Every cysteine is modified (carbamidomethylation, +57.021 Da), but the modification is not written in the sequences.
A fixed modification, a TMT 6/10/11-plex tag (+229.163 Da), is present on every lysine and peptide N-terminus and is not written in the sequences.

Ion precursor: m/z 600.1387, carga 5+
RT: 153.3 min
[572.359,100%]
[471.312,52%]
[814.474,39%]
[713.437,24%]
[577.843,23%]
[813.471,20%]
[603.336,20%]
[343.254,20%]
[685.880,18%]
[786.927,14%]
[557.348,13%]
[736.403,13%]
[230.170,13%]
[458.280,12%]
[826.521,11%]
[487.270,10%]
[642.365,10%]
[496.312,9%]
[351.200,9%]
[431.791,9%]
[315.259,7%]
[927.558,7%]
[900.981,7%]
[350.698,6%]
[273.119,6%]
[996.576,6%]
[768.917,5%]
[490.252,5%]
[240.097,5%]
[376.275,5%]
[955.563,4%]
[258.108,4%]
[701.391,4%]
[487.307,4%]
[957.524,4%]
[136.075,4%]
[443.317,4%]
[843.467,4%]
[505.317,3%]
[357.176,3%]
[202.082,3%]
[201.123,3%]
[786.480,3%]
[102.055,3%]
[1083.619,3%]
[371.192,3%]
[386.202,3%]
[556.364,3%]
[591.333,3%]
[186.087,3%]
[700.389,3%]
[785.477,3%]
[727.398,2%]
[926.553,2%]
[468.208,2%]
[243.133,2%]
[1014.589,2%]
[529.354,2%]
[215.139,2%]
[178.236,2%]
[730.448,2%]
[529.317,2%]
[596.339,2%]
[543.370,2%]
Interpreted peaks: y1+ +K (376.28); y2+ +E (505.32); y3++ +K (431.79); y4++ +E (496.31); y5++ +Y (577.84); y6++ +E (642.37); y7++ +S (685.88); y8++ +T (736.40); y9++ +T (786.93); y10++ +I (843.47); y11++ +D (900.98); y12++ +L (957.52); b1+ +I (343.25); b2+ +Q (471.31); b4+ +EI (713.44); b5+ +I (826.52); b6+ +E (955.56); b7+ +Q (1083.62); y2-H2O+ (487.31); y8-H2O++ (727.40); a1+ (315.26); a2+ (443.32); a3+ (572.36); a6+ (927.56); internal IT (215.14); internal QE-H2O (240.10); internal EI (243.13); internal QE (258.11); internal QLD (357.18); internal QEI (371.19); imm E (102.06); imm Y (136.08); whole tag (230.17)
Putative peptide: IQEIIEQLDITTSEYEKEK
Certainty: 99%
Formula: C125[13C]12H225N26[15N]3O44; Theoretical neutral mass: 2995.6574 Da; Mass error: -0.1 ppm; Intensity explained: 66%; Organism: Felis catus; Neutral mass: 2995.657 Da

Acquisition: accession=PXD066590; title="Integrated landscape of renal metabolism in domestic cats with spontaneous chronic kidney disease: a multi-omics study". The sample analysed here came from Felis catus. Sample details: material: kidney cortex. Protein digestion was performed with trypsin. Data were collected on Orbitrap Fusion Lumos.